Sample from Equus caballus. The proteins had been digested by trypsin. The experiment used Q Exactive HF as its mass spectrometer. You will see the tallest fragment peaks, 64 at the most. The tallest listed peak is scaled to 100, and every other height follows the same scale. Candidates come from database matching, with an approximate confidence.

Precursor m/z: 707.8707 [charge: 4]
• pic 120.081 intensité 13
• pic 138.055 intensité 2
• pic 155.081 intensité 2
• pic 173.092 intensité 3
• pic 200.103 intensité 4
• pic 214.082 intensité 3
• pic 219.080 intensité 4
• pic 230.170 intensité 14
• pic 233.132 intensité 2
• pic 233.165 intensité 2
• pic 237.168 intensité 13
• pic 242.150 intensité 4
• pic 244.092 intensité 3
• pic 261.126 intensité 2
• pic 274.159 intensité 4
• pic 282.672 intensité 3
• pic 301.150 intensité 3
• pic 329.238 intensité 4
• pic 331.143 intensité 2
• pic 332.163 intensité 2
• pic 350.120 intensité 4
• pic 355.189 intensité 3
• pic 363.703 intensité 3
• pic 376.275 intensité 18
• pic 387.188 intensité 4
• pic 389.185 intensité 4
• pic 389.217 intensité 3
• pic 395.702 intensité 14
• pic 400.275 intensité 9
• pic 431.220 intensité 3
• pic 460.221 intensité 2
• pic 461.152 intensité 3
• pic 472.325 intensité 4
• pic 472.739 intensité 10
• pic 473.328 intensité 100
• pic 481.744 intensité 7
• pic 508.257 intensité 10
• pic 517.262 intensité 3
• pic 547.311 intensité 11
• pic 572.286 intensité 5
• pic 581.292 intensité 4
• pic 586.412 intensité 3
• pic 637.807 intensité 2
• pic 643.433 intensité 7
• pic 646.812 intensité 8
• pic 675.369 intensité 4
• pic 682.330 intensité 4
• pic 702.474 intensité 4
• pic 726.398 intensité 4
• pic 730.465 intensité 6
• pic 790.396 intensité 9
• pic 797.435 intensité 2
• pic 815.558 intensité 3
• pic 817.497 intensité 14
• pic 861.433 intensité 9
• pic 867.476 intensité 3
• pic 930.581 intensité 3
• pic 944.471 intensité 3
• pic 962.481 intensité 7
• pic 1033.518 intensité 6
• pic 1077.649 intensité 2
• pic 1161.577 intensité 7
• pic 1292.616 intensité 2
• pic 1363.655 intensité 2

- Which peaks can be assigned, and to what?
  120.081 [F immonium] | 155.081 [internal-AT-H2O] | 173.092 [internal-AT] | 200.103 [internal-AQ] | 219.080 [internal-AM[+15.9949]] | 230.170 [intact tag] | 233.132 [internal-M[+15.9949]L-CO] | 237.168 [y2++] | 242.150 [internal-LQ] | 244.092 [internal-QD] | 261.126 [internal-M[+15.9949]L] | 301.150 [internal-TAQ] | 329.238 [b1+] | 331.143 [internal-AQM] | 332.163 [internal-AM[+15.9949]L] | 350.120 [internal-MAM[+15.9949]] | 376.275 [y1+] | 389.185 [internal-M[+15.9949]LQ] | 389.217 [internal-LQF] | 400.275 [b2+] | 460.221 [internal-AM[+15.9949]LQ] | 473.328 [y2+] | 547.311 [b3+] | 586.412 [y3+] | 643.433 [y4+] | 675.369 [b4+] | 726.398 [b5-CH4SO+] | 730.465 [y5+] | 790.396 [b5+] | 797.435 [b6-CH4SO+] | 817.497 [y6+] | 861.433 [b6+] | 930.581 [y7+] | 944.471 [b7-H2O+] | 962.481 [b7+] | 1033.518 [b8+] | 1077.649 [y8+] | 1161.577 [b9+] | 1292.616 [b10+] | 1363.655 [b11+]

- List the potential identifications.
  [+229.1629]-VAM[+15.9949]QDATAQMAM[+15.9949]LQFISSGLPK[+229.1629]
Assignment confidence: confident, 99%
Could also be: nothing close

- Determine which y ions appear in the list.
  y1, y2, y3, y4, y5, y6, y7 and y8.

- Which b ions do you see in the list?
  b1, b2, b3, b4, b5, b6, b7, b8, b9, b10 and b11.